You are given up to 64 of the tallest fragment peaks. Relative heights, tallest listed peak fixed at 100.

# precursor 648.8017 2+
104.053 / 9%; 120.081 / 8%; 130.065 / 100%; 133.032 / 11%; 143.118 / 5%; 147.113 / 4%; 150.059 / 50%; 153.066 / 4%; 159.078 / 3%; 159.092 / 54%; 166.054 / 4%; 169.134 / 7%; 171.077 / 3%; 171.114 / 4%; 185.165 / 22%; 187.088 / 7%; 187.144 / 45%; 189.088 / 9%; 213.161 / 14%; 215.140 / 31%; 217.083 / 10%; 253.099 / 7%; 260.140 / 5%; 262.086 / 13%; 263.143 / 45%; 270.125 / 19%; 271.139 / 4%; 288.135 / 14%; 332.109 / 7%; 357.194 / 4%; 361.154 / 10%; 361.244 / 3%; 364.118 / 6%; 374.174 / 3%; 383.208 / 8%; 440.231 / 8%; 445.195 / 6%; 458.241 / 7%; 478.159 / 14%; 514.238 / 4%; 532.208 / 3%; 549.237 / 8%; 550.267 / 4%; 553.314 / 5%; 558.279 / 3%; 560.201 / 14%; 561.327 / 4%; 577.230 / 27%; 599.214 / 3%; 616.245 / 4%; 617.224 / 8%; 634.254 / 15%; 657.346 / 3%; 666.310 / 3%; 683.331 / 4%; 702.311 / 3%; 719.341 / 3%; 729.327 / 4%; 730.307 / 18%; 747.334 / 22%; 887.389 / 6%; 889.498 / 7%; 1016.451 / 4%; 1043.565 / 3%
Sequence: SEM(ox)NVGIWTLM
Certainty: almost certain
Could also be: none found
Modified residues: oxidation on M3
Mass error: -0.1 ppm
Bonds covered: 8 of 10
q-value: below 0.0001
Precursor neutral mass: 1295.589 Da
Stretches of unproven order: S1-E2, W8-T9
Labelled peaks: y1 (150.059); y2 (263.143); y4 (550.267); b2 (217.083); b3 (364.118); b4 (478.159); b5 (577.230); b6 (634.254); b7 (747.334); b5-NH3 (560.201); b6-H2O (616.245); b6-NH3 (617.224); b7-H2O (729.327); b7-NH3 (730.307); b9-H2O (1016.451); a2 (189.088); a5 (549.237); a7 (719.341); internal-GI-CO (143.118); internal-GI (171.114); internal-TL-CO (187.144); internal-TL (215.140); internal-WT-CO (260.140); internal-M(ox)N (262.086); internal-WT-H2O (270.125); internal-NVG (271.139); internal-WT (288.135); internal-GIW (357.194); internal-M(ox)NV (361.154); internal-GIWT (458.241); M immonium (104.053); W immonium (159.092)

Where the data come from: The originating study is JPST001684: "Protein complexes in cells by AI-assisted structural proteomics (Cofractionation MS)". Sample from Bacillus subtilis subsp. subtilis str. 168. The sample: strain: 168. For digestion, trypsin was used. For these measurements the instrument was Q Exactive.